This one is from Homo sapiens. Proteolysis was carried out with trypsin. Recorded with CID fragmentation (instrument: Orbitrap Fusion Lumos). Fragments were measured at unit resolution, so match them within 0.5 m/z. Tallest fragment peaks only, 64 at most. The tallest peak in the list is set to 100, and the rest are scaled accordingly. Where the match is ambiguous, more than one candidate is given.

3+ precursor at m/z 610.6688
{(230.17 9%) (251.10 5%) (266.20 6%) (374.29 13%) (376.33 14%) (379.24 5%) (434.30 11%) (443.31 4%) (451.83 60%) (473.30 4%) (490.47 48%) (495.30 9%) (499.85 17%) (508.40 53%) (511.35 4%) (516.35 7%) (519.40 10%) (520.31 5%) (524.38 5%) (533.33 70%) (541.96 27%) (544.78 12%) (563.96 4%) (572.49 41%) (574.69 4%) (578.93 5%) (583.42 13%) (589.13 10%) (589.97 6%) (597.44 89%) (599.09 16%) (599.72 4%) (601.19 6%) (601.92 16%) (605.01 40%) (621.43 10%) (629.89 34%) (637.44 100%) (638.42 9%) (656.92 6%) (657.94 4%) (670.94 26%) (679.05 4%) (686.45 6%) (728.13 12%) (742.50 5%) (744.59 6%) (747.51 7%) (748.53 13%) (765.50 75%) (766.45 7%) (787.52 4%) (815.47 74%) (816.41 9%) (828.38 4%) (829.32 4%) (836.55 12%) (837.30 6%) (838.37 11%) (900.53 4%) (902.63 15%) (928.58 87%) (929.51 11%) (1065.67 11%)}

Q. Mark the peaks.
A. 376.33 -> y1 +K(tmt); 490.47 -> y2 +N; 637.44 -> y3 +F; 765.50 -> y4 +Q; 902.63 -> y5 +H; 451.83 -> y5++; 508.40 -> y6++ +I; 629.89 -> y8++ +NE; 744.59 -> y10++ +ND; 572.49 -> b3 +(tmt)-IND; 686.45 -> b4 +N; 815.47 -> b5 +E; 928.58 -> b6 +I; 1065.67 -> b7 +H; 533.33 -> b7++; 597.44 -> b8++ +Q; 670.94 -> b9++ +F; 728.13 -> b10++ +N; 747.51 -> y4-H2O; 748.53 -> y4-NH3; 563.96 -> y7-H2O++; 524.38 -> b7-H2O++; 605.01 -> parent-H2O+++; 638.42 -> y3 isotope; 766.45 -> y4 isotope; 816.41 -> b5 isotope; 929.51 -> b6 isotope

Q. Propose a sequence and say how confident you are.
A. (tmt)-INDNEIHQFNK(tmt)
Confidence in the match: almost certain
Lower-ranked matches: none

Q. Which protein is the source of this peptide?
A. Breast cancer type 2 susceptibility protein (BRCA2, P51587), residues 2449 to 2459.

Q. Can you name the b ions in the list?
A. b3, b4, b5, b6, b7, b8, b9 and b10.